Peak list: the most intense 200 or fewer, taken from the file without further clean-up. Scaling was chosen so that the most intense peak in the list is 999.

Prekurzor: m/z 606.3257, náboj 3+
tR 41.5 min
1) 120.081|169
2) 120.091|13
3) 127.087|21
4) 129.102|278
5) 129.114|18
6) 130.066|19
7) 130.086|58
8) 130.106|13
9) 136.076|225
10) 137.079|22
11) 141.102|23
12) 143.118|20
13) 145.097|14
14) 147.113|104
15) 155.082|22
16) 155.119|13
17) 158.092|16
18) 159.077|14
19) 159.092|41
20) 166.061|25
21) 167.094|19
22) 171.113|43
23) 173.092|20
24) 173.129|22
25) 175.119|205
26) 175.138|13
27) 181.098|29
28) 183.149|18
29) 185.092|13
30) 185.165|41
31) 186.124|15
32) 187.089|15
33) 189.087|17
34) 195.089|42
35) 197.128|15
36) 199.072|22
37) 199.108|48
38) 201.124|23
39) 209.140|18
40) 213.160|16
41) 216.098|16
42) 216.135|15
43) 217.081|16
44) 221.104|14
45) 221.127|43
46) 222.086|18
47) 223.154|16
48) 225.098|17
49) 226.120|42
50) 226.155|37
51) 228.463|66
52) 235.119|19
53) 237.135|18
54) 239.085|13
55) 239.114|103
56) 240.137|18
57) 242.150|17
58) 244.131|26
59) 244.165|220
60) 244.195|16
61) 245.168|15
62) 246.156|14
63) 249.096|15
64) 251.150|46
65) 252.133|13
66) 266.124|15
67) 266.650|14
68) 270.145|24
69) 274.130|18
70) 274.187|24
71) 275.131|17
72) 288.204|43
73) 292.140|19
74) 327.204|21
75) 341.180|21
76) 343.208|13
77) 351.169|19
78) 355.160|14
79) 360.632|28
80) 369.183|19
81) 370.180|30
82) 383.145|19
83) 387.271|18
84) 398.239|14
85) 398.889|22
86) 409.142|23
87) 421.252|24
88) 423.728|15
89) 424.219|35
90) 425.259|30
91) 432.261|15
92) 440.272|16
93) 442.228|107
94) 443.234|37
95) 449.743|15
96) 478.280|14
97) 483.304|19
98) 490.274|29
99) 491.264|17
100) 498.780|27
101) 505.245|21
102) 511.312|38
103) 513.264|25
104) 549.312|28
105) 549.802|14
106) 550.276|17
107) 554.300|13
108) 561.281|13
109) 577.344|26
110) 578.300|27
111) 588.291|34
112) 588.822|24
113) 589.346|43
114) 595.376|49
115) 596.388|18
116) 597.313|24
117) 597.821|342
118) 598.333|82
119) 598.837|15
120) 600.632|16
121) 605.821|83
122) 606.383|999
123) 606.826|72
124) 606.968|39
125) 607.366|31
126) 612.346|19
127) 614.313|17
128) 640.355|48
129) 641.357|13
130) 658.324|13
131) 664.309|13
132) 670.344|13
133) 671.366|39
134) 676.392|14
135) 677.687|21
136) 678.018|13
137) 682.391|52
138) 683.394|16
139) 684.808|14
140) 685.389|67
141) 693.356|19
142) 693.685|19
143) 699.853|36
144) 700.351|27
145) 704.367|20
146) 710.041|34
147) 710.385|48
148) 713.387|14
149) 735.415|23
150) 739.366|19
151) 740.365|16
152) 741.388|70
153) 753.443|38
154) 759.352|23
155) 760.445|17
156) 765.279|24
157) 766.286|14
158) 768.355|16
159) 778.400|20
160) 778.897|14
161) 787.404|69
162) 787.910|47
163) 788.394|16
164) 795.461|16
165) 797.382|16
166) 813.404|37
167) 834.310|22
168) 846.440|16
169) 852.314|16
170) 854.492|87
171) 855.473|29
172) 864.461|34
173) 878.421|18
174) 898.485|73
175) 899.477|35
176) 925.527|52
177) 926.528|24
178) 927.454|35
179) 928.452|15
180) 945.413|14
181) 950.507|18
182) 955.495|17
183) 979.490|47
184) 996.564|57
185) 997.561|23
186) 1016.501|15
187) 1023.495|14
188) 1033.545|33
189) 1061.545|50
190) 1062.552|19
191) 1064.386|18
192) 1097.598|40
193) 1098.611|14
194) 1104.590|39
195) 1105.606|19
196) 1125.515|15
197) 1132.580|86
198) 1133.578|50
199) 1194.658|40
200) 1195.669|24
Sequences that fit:
* VSRPLELCYAPTKDPK | 90%
Protein's organism: Homo sapiens
Peak labels: {"147.113": "y1", "244.165": "y2", "685.389": "y6", "343.208": "b3", "682.391": "b6", "795.461": "b7", "398.239": "b7^2", "898.485": "b8", "449.743": "b8^2", "1061.545": "b9", "1132.580": "b10", "787.404": "b14^2", "129.102": "y1-H2O", "130.086": "y1-NH3", "226.155": "y2-H2O", "341.180": "y3-H2O", "778.400": "b14-H2O^2", "1033.545": "a9", "1104.590": "a10", "252.133": "internal-APT-H2O", "270.145": "internal-APT", "327.204": "internal-PTK", "442.228": "internal-PTKD", "129.114": "immonium R", "136.076": "immonium Y", "137.079": "immonium Y 13C", "245.168": "y2 13C", "443.234": "internal-PTKD 13C", "683.394": "b6 13C", "778.897": "b14-H2O^2 13C", "787.910": "b14^2 13C", "1062.552": "b9 13C", "1133.578": "b10 13C"}

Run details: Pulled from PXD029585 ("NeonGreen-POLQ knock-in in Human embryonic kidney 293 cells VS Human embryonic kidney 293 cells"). The sample was obtained from Homo sapiens. Digestion of the proteins employed trypsin. Spectra were acquired by HCD fragmentation; the instrument was Orbitrap Exploris 480.